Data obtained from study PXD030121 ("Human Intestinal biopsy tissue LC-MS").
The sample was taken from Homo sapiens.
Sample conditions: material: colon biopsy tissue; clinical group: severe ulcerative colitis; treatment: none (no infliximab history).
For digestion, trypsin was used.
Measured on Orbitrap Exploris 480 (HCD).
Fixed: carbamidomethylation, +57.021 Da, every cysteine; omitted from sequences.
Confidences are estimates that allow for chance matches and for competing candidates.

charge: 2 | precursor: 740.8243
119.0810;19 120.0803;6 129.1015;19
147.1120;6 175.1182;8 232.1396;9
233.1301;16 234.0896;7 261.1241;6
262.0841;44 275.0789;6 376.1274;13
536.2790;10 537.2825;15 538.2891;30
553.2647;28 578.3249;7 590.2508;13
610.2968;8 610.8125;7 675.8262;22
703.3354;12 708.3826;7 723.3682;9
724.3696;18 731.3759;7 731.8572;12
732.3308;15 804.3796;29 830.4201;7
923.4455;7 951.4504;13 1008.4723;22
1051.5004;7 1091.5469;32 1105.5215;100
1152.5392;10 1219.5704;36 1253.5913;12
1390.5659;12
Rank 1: TCNPGFTLNEDGR [99%]
PTMs: only the fixed ones
Molecular formula: C60H93N19O23S
Calculated monoisotopic mass: 1479.6412 Da
Protein's organism: Homo sapiens
Precursor neutral mass: 1479.634 Da
Termini: one end was not made by the enzyme
Order not shown by the fragments: T1-C2, N9-D11
Peak assignments: 1105.5215 y10+, 262.0841 b2+, 1219.5704 y11+, 804.3796 y7+, 553.2647 y10++, 1008.4723 y9+, 590.2508 y5+, 376.1274 b3+, 951.4504 y8+, 703.3354 y6+, 232.1396 y2+, 175.1182 y1+, 234.0896 a2+, 275.0789 internal CN, 120.0803 imm. F